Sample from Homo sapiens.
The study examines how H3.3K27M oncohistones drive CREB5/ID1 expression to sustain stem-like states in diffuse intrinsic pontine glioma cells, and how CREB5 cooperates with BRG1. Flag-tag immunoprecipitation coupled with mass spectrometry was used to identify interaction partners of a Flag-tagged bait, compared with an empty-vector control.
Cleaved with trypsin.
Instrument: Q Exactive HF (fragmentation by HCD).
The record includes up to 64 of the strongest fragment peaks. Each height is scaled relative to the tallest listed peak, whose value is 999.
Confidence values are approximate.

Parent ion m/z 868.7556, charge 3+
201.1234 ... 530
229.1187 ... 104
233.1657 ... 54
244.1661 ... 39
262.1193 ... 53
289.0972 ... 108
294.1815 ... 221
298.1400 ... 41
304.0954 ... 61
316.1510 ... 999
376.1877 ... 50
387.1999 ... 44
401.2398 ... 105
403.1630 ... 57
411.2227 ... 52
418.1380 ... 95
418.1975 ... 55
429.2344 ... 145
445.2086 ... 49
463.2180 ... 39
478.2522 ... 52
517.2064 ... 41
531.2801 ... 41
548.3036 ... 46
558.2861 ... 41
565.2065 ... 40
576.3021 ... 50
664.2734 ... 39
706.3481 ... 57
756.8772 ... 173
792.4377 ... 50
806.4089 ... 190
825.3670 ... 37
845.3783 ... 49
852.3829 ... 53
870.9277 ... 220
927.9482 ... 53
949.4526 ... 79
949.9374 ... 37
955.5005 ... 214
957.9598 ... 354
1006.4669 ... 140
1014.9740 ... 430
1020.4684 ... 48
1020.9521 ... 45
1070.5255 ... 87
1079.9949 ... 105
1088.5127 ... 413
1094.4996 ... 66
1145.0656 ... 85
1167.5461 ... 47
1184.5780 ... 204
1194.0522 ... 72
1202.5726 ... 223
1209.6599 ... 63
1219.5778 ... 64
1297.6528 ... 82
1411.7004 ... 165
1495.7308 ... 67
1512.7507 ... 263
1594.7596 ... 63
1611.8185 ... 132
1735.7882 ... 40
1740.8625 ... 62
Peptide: SLDLFNC(pam)EVTNLNDYRENVFK (prob. 90%)
Molecular formula: C114H174N30O38S
Calculated mass: 2603.2326 Da
Explained intensity: 87%
Protein match: Acidic leucine-rich nuclear phosphoprotein 32 family member A (ANP32A, P39687)
Residues: 117-137
Measured neutral mass: 2603.245 Da
Stretches of unproven order: S1-L2, R16-V19, F20-K21
Fragment annotation: 201.1234 b2, 229.1187 internal LD, 262.1193 internal FN, 289.0972 internal NC(pam), 294.1815 y2, 298.1400 b3-H2O, 304.0954 internal C(pam)E, 316.1510 b3, 376.1877 internal DLF, 401.2398 a4, 403.1630 internal C(pam)EV, 411.2227 b4-H2O, 418.1380 internal NC(pam)E, 429.2344 b4, 478.2522 y7++, 517.2064 internal NC(pam)EV, 558.2861 b5-H2O, 565.2065 internal FNC(pam)E, 576.3021 b5, 706.3481 y11++, 756.8772 y12++, 792.4377 y6, 806.4089 y13++, 870.9277 y14++, 949.4526 y15-NH3++, 955.5005 y7, 957.9598 y15++, 1006.4669 y16-NH3++, 1014.9740 y16++, 1070.5255 y8, 1079.9949 y17-NH3++, 1088.5127 y17++, 1145.0656 y18++, 1167.5461 y9-NH3, 1184.5780 y9, 1194.0522 y19-NH3++, 1202.5726 y19++, 1297.6528 y10, 1411.7004 y11, 1495.7308 y12-NH3, 1512.7507 y12, 1611.8185 y13, 1740.8625 y14